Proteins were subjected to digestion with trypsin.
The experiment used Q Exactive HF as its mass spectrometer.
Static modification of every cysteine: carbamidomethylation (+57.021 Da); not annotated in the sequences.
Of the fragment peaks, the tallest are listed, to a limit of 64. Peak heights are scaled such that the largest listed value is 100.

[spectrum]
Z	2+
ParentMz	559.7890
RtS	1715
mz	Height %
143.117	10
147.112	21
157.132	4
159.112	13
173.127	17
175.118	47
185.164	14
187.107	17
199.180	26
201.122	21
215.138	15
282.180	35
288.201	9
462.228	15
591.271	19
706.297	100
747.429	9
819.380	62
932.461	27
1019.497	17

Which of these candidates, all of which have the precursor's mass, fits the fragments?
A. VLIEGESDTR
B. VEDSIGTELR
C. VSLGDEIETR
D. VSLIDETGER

(D)

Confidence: firm, 99%
Peak labels: a2 (159.112), internal-SL-28 (173.127), y1 (175.118), b2 (187.107), internal-SL (201.122), b3-18 (282.180), y4 (462.228), y5 (591.271), y6 (706.297), y7 (819.380), y8 (932.461), y9 (1019.497)